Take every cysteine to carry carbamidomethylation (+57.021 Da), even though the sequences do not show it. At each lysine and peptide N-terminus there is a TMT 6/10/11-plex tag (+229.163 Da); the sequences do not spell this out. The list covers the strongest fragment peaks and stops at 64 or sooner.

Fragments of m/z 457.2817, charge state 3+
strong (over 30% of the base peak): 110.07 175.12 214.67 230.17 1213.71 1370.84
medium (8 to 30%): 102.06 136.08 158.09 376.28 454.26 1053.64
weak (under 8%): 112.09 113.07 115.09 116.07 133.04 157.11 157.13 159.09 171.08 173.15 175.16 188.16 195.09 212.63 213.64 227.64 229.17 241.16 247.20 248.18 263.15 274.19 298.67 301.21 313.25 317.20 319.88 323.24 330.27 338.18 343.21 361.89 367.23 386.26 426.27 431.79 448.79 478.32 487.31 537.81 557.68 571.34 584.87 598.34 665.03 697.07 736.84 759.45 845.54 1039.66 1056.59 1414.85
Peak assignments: 175.12 = y1 +R, 323.24 = y3^2 +KL, 845.54 = y5 +AE, 1053.64 = y7 +HA, 317.20 = b1 +S, 454.26 = b2 +H, 227.64 = b2^2, 263.15 = b3^2 +A, 298.67 = b4^2 +A, 157.11 = y1-18, 158.09 = y1-17, 426.27 = a2, 102.06 = Imm-E, 110.07 = Imm-H, 112.09 = Imm-R-17, 230.17 = cleaved tag
Peptide call: SHAAEKLR
Chance of being right: 98%
Intensity explained: 45% | Measured neutral mass: 1368.823 Da | Order not fixed by the main ion series: K6-L7

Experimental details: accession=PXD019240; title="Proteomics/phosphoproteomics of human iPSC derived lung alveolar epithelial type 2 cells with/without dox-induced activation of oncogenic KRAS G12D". The sample analysed here came from Homo sapiens. The sample: strain: iPSC line with NKX2-1 GFP and SFTPC tdTomato reporters; material: iPSC-derived alveolar epithelial type 2 cells; genotype: doxycycline-inducible KRAS G12D in AAVS1; extract: whole proteome; tmt mix: doxycycline vs vehicle. Protease used: trypsin. Instrument for these spectra: Q Exactive HF-X. The peak lists were processed by MaxQuant, which moves fragments of known charge to their 1+ m/z.